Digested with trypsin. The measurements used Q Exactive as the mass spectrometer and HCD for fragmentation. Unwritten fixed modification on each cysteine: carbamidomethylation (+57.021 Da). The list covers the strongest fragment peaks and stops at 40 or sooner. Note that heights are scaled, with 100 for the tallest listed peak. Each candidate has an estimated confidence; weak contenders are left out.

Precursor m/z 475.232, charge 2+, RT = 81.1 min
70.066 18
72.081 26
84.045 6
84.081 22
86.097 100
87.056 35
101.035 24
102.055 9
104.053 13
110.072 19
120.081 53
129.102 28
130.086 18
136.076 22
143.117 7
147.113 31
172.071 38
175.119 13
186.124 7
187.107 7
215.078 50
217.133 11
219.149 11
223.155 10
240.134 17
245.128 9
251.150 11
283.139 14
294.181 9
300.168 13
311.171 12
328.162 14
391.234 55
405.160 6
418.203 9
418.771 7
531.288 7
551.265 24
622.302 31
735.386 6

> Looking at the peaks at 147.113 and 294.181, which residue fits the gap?
Peak-to-peak difference 147.068; matches phenylalanine (F), residue mass 147.068.

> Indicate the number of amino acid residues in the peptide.
Residues: 8.

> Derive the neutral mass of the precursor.
948.449 Da, found by subtracting 1.00728 from the m/z and multiplying the difference by 2.

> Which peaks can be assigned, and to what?
* 147.113 = y1
* 294.181 = y2
* 391.234 = y3
* 551.265 = y4
* 622.302 = y5
* 735.386 = y6
* 101.035 = b1
* 215.078 = b2
* 328.162 = b3
* 129.102 = y1-H2O
* 130.086 = y1-NH3
* 300.168 = a3
* 217.133 = internal PF-CO
* 245.128 = internal PF
* 405.160 = internal CPF
* 70.066 = P immonium
* 84.081 = K-NH3 immonium
* 86.097 = L/I immonium
* 87.056 = N immonium
* 120.081 = F immonium

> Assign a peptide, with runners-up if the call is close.
(+43.01)-GNLACPFK (fairly confident, 90%)

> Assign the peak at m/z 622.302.
That's y5 at m/z 622.302, in other words the last 5 residues (ACPFK), charge 1+.